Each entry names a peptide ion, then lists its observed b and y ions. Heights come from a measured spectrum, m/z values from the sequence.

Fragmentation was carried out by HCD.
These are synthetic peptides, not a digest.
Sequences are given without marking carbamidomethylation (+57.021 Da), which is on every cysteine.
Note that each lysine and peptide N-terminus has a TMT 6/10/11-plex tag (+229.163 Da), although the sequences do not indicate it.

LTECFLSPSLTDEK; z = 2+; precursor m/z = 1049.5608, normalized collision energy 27
[
343.254 : 38% b1
376.276 : 38% y1
444.302 : 16% b2
505.318 : 100% y2
573.345 : 30% b3
620.345 : 12% y3
721.393 : 14% y4
733.375 : 16% b4
834.477 : 6% y5
878.437 : 1% y13++
880.444 : 23% b5
921.509 : 5% y6
993.528 : 47% b6
1018.562 : 73% y7
1080.560 : 57% b7
1105.594 : 37% y8
1218.678 : 9% y9
1264.645 : 2% b9
1365.746 : 4% y10
1525.777 : 4% y11
1593.803 : 8% b12
1654.820 : 1% y12
1755.867 : 2% y13
]

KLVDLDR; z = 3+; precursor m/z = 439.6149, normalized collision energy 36
[
175.119 : 87% y1
290.146 : 3% y2
294.218 : 15% b1++
350.760 : 20% b2++
400.294 : 14% b3++
403.230 : 51% y3
457.807 : 100% b4++
514.349 : 9% b5++
518.257 : 9% y4
571.863 : 55% b6++
587.428 : 2% b1
617.325 : 8% y5
730.409 : 11% y6
]

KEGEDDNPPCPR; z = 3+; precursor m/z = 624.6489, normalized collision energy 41
[
175.119 : 8% y1
265.131 : 3% y4++
272.172 : 17% y2
294.218 : 6% b1++
313.658 : 6% y5++
358.739 : 12% b2++
387.250 : 5% b3++
432.202 : 5% y3
451.771 : 12% b4++
509.284 : 37% b5++
529.255 : 29% y4
566.798 : 100% b6++
587.428 : 4% b1
623.819 : 95% b7++
626.308 : 71% y5
672.346 : 8% b8++
720.872 : 1% b9++
740.351 : 77% y6
800.888 : 1% b10++
849.414 : 7% b11++
855.378 : 18% y7
970.405 : 6% y8
1099.447 : 1% y9
1132.589 : 6% b6
1156.469 : 8% y10
1246.632 : 6% b7
1285.511 : 5% y11
]

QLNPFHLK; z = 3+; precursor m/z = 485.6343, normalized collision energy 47
[
120.081 : 2% F immonium
313.713 : 7% y3++
358.229 : 100% b1
376.276 : 58% y1
471.313 : 55% b2
489.360 : 47% y2
585.356 : 81% b3
626.419 : 10% y3
682.409 : 4% b4
773.487 : 1% y4
829.477 : 2% b5
]

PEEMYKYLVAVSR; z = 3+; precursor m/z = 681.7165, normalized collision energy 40
[
175.119 : 100% y1
262.151 : 17% y2
361.219 : 9% y3
432.257 : 25% y4
456.266 : 27% b2
531.325 : 22% y5
582.869 : 7% y8++
585.308 : 32% b3
618.839 : 60% b6++
644.409 : 17% y6
664.400 : 7% y9++
700.370 : 60% b7++
716.349 : 24% b4
729.921 : 14% y10++
756.912 : 51% b8++
794.442 : 14% y11++
806.446 : 33% b9++
807.472 : 34% y7
841.965 : 21% b10++
858.963 : 4% y12++
879.412 : 9% b5
935.015 : 20% b12++
1164.730 : 6% y8
]

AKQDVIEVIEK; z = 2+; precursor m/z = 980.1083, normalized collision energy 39
[
301.207 : 46% b1
376.276 : 94% y1
500.813 : 15% b5++
505.318 : 49% y2
557.355 : 17% b6++
618.402 : 34% y3
621.877 : 50% b7++
658.465 : 31% b2
671.411 : 19% b8++
717.471 : 24% y4
786.524 : 15% b3
830.008 : 8% y10++
846.513 : 20% y5
901.551 : 100% b4
959.597 : 13% y6
1000.619 : 26% b5
1058.666 : 14% y7
1113.703 : 20% b6
1173.693 : 4% y8
1242.746 : 34% b7
1341.814 : 18% b8
1454.898 : 6% b9
1583.941 : 4% b10
]

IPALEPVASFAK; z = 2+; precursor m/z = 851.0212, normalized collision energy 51
[
343.254 : 100% b1
376.276 : 46% y1
440.307 : 16% b2
447.313 : 33% y2
511.344 : 28% b3
594.381 : 11% y3
624.428 : 8% b4
681.413 : 12% y4
752.450 : 9% y5
753.471 : 9% b5
851.519 : 2% y6
948.572 : 3% y7
949.592 : 2% b7
]

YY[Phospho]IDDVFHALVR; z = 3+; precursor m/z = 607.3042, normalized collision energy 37
[
175.119 : 34% y1
274.187 : 8% y2
298.187 : 66% y5++
371.722 : 18% y6++
387.271 : 26% y3
393.234 : 19% b1
421.256 : 9% y7++
458.309 : 100% y4
478.769 : 4% y8++
595.367 : 75% y5
636.263 : 35% b2
681.802 : 3% b8++
717.321 : 2% b9++
742.436 : 36% y6
749.347 : 17% b3
841.504 : 4% y7
864.374 : 23% b4
956.531 : 3% y8
979.401 : 68% b5
1071.558 : 3% y9
1078.470 : 16% b6
1225.538 : 6% b7
]